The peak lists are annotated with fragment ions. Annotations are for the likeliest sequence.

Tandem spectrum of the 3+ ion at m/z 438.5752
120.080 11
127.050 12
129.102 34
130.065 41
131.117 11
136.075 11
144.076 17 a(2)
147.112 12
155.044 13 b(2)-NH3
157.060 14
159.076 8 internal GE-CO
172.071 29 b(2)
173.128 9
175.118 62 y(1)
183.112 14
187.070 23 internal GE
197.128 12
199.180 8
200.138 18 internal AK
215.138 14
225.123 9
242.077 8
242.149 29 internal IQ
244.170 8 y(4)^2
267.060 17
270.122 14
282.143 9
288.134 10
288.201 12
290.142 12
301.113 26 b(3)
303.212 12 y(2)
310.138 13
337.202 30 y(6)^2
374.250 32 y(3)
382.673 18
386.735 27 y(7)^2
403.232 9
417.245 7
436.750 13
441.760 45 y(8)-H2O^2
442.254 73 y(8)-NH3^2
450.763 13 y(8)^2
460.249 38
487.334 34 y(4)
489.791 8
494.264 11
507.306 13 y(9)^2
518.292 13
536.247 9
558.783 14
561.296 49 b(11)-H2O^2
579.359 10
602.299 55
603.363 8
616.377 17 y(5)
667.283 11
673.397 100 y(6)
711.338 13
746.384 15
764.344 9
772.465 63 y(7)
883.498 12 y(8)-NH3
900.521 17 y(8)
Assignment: NGEIQVGEIAKR
Est. probability: 99%
Formula: C55H96N18O19
Calculated mass: 1312.7099 Da
Precursor mass error: -4.7 ppm
Bond coverage: 10 of 11
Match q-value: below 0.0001
Observed mass: 1312.704 Da

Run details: Digest: trypsin. Data were collected with HCD fragmentation on Orbitrap Exploris 480.